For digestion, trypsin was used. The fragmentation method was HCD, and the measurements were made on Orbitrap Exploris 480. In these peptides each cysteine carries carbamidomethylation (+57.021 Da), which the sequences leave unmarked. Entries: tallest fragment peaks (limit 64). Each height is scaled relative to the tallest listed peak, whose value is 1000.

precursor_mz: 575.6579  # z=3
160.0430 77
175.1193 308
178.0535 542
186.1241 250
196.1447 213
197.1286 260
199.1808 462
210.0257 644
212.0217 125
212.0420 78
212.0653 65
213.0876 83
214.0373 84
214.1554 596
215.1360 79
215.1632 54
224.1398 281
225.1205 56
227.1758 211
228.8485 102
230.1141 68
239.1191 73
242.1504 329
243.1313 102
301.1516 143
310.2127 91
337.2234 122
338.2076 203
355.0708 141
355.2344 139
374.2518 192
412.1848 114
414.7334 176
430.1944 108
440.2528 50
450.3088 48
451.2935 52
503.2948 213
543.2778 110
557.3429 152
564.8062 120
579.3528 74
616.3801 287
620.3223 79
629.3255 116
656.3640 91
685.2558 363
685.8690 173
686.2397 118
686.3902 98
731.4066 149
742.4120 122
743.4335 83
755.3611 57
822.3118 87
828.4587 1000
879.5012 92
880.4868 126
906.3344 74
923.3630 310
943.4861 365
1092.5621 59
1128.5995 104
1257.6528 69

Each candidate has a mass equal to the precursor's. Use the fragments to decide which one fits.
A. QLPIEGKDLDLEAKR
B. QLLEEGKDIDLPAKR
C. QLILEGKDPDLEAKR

Selected: C, QLILEGKDPDLEAKR.

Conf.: firm
Peak identities: y_1 175.1193; y_3 374.2518; y_4 503.2948; y_5 616.3801; y_6 731.4066; y_7 828.4587; y_7(2+) 414.7334; y_8 943.4861; y_10 1128.5995; y_10(2+) 564.8062; y_11 1257.6528; y_11(2+) 629.3255; y_12(2+) 685.8690; y_13(2+) 742.4120; b_2 242.1504; b_3 355.2344; y_11-18(2+) 620.3223; b_2-18 224.1398; b_3-18 337.2234; b_3-17 338.2076; b_4-18 450.3088; b_4-17 451.2935; b_5-18 579.3528; b_8-18 879.5012; b_8-17 880.4868; b_8-18(2+) 440.2528; b_10-17 1092.5621; a_2 214.1554; int. GK 186.1241; int. LI-28 199.1808; int. DP 213.0876; int. LI 227.1758; int. GKD 301.1516; int. EGKD 430.1944